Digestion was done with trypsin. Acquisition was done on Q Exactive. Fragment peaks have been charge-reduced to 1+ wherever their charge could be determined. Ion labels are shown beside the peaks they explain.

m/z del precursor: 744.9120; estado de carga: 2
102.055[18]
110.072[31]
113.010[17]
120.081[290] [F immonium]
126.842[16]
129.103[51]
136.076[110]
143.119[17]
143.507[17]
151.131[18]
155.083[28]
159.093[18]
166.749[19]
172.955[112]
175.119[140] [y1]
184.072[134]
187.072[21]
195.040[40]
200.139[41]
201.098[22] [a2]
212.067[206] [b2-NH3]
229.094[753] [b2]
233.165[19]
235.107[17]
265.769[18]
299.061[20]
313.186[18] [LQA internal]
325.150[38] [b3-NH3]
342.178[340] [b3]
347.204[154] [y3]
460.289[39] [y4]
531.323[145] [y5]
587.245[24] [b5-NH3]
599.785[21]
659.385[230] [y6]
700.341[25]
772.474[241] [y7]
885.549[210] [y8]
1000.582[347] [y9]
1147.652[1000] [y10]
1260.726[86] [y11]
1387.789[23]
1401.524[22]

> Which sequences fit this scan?
NNIFDLLQAIATR
Conf.: very strong, 99%

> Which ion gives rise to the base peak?
Peak m/z 1147.652 -> y10: the last 10 residues (FDLLQAIATR), charge 1+.

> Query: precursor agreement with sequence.
That is an error of -0.1 ppm, since the calculated m/z is 744.9121.

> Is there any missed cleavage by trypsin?
No missed cleavages.